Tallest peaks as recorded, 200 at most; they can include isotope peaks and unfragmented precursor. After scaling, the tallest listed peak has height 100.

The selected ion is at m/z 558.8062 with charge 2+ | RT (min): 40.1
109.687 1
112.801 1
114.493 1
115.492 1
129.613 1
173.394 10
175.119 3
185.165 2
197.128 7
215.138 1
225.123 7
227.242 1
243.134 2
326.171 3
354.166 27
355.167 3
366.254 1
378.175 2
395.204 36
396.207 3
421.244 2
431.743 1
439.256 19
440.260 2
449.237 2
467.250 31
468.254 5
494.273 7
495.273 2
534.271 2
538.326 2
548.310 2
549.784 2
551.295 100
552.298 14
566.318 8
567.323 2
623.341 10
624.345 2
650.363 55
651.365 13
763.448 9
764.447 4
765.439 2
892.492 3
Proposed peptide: (-17.03)-QLEIVGVGYR (very strong)
Modifications: cyclisation to pyroglutamate on the N-terminus
Monoisotopic mass: 1115.5975 Da
Precursor mass error: +0.3 ppm
Explained intensity: 94%
Bond coverage: 7 of 9
Protein's organism: Ferrimicrobium acidiphilum
Assignments: 175.119 y1, 197.128 a2, 215.138 internal LE-CO, 225.123 b2, 243.134 internal LE, 326.171 a3, 354.166 b3, 355.167 b3 isotope, 378.175 y3-NH3, 395.204 y3, 396.207 y3 isotope, 439.256 a4, 440.260 a4 isotope, 449.237 b4-H2O, 467.250 b4, 468.254 b4 isotope, 494.273 y4, 495.273 y4 isotope, 534.271 y5-NH3, 538.326 a5, 548.310 b5-H2O, 551.295 y5, 552.298 y5 isotope, 566.318 b5, 567.323 b5 isotope, 623.341 b6, 624.345 b6 isotope, 650.363 y6, 651.365 y6 isotope, 763.448 y7, 764.447 y7 isotope, 892.492 y8

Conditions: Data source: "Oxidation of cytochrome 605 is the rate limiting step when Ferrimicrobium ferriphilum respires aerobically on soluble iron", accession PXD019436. Sample species: Ferrimicrobium acidiphilum DSM 19497. Conditions of this sample: run type: fraction series; strain: DSM 19497; material: cells; fraction: basic reverse phase fraction 11. Digestion: trypsin. MS2 spectra: HCD, acquired on Orbitrap Fusion.